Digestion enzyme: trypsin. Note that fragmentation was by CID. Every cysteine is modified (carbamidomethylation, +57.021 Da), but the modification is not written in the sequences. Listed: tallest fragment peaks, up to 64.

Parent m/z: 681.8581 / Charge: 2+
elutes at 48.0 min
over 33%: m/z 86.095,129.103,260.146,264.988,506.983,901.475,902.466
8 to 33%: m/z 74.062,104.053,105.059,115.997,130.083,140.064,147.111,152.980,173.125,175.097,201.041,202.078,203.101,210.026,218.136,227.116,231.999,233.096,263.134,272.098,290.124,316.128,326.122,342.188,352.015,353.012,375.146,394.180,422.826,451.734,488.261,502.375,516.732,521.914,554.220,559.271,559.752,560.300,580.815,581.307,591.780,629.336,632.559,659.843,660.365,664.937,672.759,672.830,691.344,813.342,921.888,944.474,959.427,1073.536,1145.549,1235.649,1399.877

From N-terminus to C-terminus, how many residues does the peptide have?
Peptide length = 12 residues.

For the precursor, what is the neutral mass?
1361.702 Da = 2 × (m/z − 1.00728).

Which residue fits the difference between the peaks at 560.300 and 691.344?
A residue mass of 131.040, that of methionine (M), matches the observed gap of 131.044.

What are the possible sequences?
TTMKPLMDNIAK (99%)

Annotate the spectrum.
129.103 (y1-H2O), 901.475 (y8), 86.095 (immonium L/I), 104.053 (immonium M), 691.344 (y6), 147.111 (y1), 130.083 (y1-NH3), 560.300 (y5), 580.815 (y10^2+), 1145.549 (b10), 203.101 (b2), 316.128 (b3-H2O)

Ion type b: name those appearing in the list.
b2 and b10.